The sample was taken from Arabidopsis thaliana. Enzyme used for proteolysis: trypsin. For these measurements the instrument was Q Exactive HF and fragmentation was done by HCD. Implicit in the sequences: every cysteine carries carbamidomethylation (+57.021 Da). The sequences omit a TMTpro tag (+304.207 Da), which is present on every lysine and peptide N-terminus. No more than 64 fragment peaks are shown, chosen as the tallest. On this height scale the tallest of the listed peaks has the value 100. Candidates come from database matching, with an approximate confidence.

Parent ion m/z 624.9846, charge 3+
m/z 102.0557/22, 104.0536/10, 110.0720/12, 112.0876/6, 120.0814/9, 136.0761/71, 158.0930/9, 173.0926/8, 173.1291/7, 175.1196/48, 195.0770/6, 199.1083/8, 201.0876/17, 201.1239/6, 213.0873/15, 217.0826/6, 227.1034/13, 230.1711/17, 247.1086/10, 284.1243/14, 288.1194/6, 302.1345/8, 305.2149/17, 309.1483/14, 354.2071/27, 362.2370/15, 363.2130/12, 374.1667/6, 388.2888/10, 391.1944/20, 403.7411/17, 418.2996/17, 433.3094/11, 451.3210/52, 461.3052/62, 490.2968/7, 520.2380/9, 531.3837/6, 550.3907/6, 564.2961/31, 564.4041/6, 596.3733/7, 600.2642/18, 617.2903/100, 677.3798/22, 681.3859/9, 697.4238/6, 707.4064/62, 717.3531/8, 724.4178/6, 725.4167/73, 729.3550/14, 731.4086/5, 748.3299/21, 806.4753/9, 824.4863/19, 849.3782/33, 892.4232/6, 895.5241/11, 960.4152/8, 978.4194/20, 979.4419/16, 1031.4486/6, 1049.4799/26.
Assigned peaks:
ion	m/z
immonium E	102.0557
immonium M	104.0536
immonium R-NH3	112.0876
immonium Y	136.0761
y1-NH3	158.0930
internal AE-CO	173.0926
internal TV-CO	173.1291
y1	175.1196
internal PE-CO	199.1083
internal AE	201.0876
internal TV	201.1239
internal ES	217.0826
internal PE	227.1034
internal AET-H2O	284.1243
internal AET	302.1345
cleaved tag	305.2149
y5²⁺	309.1483
b1	362.2370
y3-NH3	374.1667
y3	391.1944
a2	433.3094
b2	461.3052
y4	520.2380
a3	596.3733
y5-NH3	600.2642
y5	617.2903
a4	697.4238
b4-H2O	707.4064
b4	725.4167
y6	748.3299
b5-H2O	806.4753
b5	824.4863
y7	849.3782
b6	895.5241
y8-H2O	960.4152
y8	978.4194
y9-H2O	1031.4486
Best candidate: GVYTVAETMPESER
Probability correct: 99%
Elemental formula: C74[13C]7H130N18[15N]2O28S
Precursor error: +3.2 ppm
Bond coverage: 11 of 13
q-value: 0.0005